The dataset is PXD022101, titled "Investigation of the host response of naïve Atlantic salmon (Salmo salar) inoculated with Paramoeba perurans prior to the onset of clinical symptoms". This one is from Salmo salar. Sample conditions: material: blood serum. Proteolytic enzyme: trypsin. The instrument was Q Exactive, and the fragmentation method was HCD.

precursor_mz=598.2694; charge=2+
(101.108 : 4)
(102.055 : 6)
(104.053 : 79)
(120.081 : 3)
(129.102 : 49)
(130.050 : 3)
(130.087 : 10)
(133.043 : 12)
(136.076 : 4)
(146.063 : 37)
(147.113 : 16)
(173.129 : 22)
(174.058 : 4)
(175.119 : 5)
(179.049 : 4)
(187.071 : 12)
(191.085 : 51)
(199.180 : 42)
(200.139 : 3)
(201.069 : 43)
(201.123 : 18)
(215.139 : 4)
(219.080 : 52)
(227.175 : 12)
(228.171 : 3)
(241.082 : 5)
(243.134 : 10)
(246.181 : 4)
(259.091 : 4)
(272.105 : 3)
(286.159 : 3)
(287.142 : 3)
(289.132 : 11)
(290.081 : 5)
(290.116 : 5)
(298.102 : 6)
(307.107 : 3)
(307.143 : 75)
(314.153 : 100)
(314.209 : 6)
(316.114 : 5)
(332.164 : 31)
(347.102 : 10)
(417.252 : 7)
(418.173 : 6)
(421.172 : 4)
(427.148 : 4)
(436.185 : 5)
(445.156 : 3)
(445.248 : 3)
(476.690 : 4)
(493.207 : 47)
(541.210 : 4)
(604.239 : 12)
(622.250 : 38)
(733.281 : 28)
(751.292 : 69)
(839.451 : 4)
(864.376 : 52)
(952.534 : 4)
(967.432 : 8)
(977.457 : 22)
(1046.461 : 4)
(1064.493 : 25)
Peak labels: b3-H2O 314.153; imm. M 104.053; y2 307.143; y6 751.292; b2 219.080; y7 864.376; a2 191.085; y1-H2O 129.102; y4 493.207; b2-H2O 201.069; int(LI-CO) 199.180; y5 622.250; b3 332.164; y6-H2O 733.281; y9 1064.493; y8 977.457; int(SL-CO) 173.129; int(SL) 201.123; y1 147.113; y5-H2O 604.239; int(LI) 227.175; imm. C(cam) 133.043; int(EG) 187.071; y2-H2O 289.132; int(IE) 243.134; y1-NH3 130.087; int(GEC[Carbamidomethyl]) 347.102; a4 417.252; y3-H2O 418.173; int(SLI) 314.209; int(EEG-H2O) 298.102; imm. E 102.055; y2-NH3 290.116; int(EE-H2O) 241.082; int(EEG) 316.114; int(EC[Carbamidomethyl]) 290.081; y3 436.185; int(EE) 259.091; imm. K 101.108; int(IE-CO) 215.139; b4 445.248; int(EEGE) 445.156
Sequence: MSLIEEGEC[Carbamidomethyl]K, 99%
Backbone bonds with an ion: 9 of 9
Protein's organism: Salmo salar
Precursor neutral mass: 1194.524 Da
Order not shown by the fragments: none